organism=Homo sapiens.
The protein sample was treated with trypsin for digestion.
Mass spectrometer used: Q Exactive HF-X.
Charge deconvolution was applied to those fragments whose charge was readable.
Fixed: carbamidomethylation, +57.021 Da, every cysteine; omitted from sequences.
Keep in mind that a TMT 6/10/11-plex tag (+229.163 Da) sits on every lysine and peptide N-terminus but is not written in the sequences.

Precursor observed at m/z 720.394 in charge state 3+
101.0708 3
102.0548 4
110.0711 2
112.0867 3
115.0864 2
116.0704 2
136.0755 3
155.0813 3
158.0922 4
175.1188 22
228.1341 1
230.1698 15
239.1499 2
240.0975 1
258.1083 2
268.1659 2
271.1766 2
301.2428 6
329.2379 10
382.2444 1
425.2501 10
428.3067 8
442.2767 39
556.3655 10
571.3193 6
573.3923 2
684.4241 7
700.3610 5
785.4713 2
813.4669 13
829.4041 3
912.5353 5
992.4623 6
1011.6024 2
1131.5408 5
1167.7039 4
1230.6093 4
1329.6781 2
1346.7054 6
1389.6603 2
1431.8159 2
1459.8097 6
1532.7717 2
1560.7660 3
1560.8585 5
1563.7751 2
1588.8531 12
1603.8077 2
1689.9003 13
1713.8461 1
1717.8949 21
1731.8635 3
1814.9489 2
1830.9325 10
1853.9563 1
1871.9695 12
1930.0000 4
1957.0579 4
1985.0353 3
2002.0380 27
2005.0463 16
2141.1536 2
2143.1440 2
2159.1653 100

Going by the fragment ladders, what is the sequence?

Given a precursor m/z of 720.394 and a charge of 3+, the neutral mass equals 2158.160 Da.

Take water plus a proton (19.018) as the start and read the y series from the C-terminus:
y1 175.1188: +156.1010 = R
y? 442.2767: +267.1579 = unidentified residues
y? 571.3193: +129.0426 = E
y? 700.3610: +129.0417 = E
y? 829.4041: +129.0431 = E
y? 992.4623: +163.0582 = Y
y? 1346.7054: +354.2431 = unidentified residues
y? 1603.8077: +257.1023 = a gap (could be A + W, or C(+57.02) + P, or E + Q, in either order)
y? 1731.8635: +128.0558 = Q
y? 1830.9325: +99.0690 = V
Remainder from the last y ion to MH+: 328.23 = V with the terminal +229.16

Start at 1.007 (a proton) and follow the b series from the N-terminus:
b1 329.2379: +328.2306 = V with the terminal +229.16
b2 428.3067: +99.0688 = V
b3 556.3655: +128.0588 = Q
b4 684.4241: +128.0586 = Q
b5 813.4669: +129.0428 = E
b6 912.5353: +99.0684 = V
b7 1011.6024: +99.0671 = V
b8 1167.7039: +156.1015 = R
b10 1459.8097: +292.1058 = a gap (could be E + Y, in either order)
b11 1588.8531: +129.0434 = E
b12 1717.8949: +129.0418 = E
b13 1814.9489: +97.0540 = P
b14 1871.9695: +57.0206 = G
b15 1985.0353: +113.0658 = L/I
Beyond the last b ion, up to the whole peptide (MH+, less water): 156.12 = R

VVQQEVVRYEEEPGLR, calculated mass 2158.159 Da, is the peptide that was matched. The mass differences alone cannot distinguish L from I.

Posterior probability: 0.99
Explained peaks: 101.0708 -> immonium Q, 102.0548 -> immonium E, 112.0867 -> immonium R-NH3, 136.0755 -> immonium Y, 155.0813 -> internal PG, 158.0922 -> y_1-NH3, 175.1188 -> y_1, 228.1341 -> internal VQ, 230.1698 -> intact tag, 240.0975 -> internal QE-H2O, 258.1083 -> internal QE, 268.1659 -> internal PGL, 271.1766 -> y_2-NH3, 301.2428 -> a_1, 329.2379 -> b_1, 425.2501 -> y_4-NH3, 428.3067 -> b_2, 442.2767 -> y_4, 556.3655 -> b_3, 571.3193 -> y_5, 684.4241 -> b_4, 700.3610 -> y_6, 785.4713 -> a_5, 813.4669 -> b_5, 829.4041 -> y_7, 912.5353 -> b_6, 992.4623 -> y_8, 1011.6024 -> b_7, 1131.5408 -> y_9-NH3, 1167.7039 -> b_8, 1230.6093 -> y_10-NH3, 1329.6781 -> y_11-NH3, 1346.7054 -> y_11, 1431.8159 -> a_10, 1459.8097 -> b_10, 1560.8585 -> a_11, 1588.8531 -> b_11, 1603.8077 -> y_13, 1689.9003 -> a_12, 1713.8461 -> y_14-H2O, 1717.8949 -> b_12, 1731.8635 -> y_14, 1814.9489 -> b_13, 1830.9325 -> y_15, 1853.9563 -> b_14-H2O, 1871.9695 -> b_14, 1957.0579 -> a_15, 1985.0353 -> b_15, 2159.1653 -> parent